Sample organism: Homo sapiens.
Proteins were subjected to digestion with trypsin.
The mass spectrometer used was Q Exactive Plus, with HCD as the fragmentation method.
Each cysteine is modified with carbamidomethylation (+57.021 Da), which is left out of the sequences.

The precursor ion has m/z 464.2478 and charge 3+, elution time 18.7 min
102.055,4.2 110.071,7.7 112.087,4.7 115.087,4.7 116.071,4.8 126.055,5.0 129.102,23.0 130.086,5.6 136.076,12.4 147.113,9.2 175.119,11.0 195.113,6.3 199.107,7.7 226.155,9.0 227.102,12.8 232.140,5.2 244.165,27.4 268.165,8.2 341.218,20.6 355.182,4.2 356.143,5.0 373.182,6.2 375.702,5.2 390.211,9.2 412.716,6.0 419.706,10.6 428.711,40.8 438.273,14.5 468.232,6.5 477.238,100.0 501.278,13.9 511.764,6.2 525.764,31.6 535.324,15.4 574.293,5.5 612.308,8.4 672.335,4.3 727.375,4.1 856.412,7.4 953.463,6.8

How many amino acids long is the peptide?
12 residues.

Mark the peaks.
147.11 is y1 | 244.17 is y2 | 341.22 is y3 | 438.27 is y4 | 535.32 is y5 | 268.17 is y5++ | 373.18 is b3 | 501.28 is b4 | 727.38 is b6 | 856.41 is b7 | 428.71 is b7++ | 953.46 is b8 | 477.24 is b8++ | 525.76 is b9++ | 574.29 is b10++ | 129.10 is y1-H2O | 130.09 is y1-NH3 | 226.16 is y2-H2O | 355.18 is b6-H2O++ | 419.71 is b7-H2O++ | 468.23 is b8-H2O++ | 195.11 is PP internal | 199.11 is PE-CO internal | 227.10 is PE internal | 356.14 is PEE internal | 102.06 is E immonium | 112.09 is R-NH3 immonium

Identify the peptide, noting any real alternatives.
RESKPEEPPPPK, 99%